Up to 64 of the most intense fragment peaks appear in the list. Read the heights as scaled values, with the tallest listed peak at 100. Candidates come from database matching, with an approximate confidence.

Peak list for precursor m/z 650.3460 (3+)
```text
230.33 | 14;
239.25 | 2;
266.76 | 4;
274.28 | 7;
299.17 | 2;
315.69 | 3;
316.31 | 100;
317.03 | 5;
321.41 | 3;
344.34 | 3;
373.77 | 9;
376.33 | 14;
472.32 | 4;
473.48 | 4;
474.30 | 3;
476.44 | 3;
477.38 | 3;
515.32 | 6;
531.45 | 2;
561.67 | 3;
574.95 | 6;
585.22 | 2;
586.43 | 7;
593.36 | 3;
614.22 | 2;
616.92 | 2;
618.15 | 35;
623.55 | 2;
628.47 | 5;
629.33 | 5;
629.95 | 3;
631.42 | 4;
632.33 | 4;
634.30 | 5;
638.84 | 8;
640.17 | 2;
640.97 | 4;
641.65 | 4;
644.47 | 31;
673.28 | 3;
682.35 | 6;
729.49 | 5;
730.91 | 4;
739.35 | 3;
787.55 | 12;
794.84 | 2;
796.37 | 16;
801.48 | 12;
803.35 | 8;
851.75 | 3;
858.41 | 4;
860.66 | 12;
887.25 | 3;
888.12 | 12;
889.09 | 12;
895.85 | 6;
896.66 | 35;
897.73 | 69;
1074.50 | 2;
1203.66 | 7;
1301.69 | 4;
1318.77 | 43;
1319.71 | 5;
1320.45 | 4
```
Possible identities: {"[+229.1629]-NQNSQSWEDVRK[+229.1629]": "99%"}
Mods: a TMT 6/10/11-plex tag on the N-terminus and a TMT 6/10/11-plex tag on K12
Molecular formula: C77[13C]8H135N23[15N]2O27
Theoretical neutral mass: 1948.0168 Da
Precursor mass error: -0.3 ppm
Explained intensity: 46%
Protein match: Uncharacterized protein (PAPYR_8634, A0ABQ8UA62)
Organism: Paratrimastix pyriformis
Precursor neutral mass: 1948.016 Da
Stretches of unproven order: none
Assignments:
| m/z | ion |
|---|---|
| 266.76 | y2^2 |
| 316.31 | a1 |
| 344.34 | b1 |
| 373.77 | y4^2 |
| 376.33 | y1 |
| 472.32 | b2 |
| 531.45 | y6^2 |
| 574.95 | y7^2 |
| 586.43 | b3 |
| 593.36 | b8-H2O^2 |
| 631.42 | y3 |
| 638.84 | y8^2 |
| 644.47 | precursor-H2O^3 |
| 682.35 | y9^2 |
| 729.49 | y4-NH3 |
| 787.55 | b11^2 |
| 801.48 | b5 |
| 1074.50 | b7 |
| 1203.66 | b8 |
| 1318.77 | b9 |
| 1319.71 | b9 M+1 |

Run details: The material is from Paratrimastix pyriformis. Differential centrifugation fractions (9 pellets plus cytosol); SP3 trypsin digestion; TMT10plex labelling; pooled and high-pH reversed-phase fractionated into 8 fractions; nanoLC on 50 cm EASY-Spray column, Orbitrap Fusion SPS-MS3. Sample conditions: material: cells; tmt channels: differential centrifugation subcellular fractions (LOPIT). The proteins had been digested by trypsin. Precursors were fragmented using CID; instrument: Orbitrap Fusion. The fragment scans are low resolution (about ±0.5 m/z).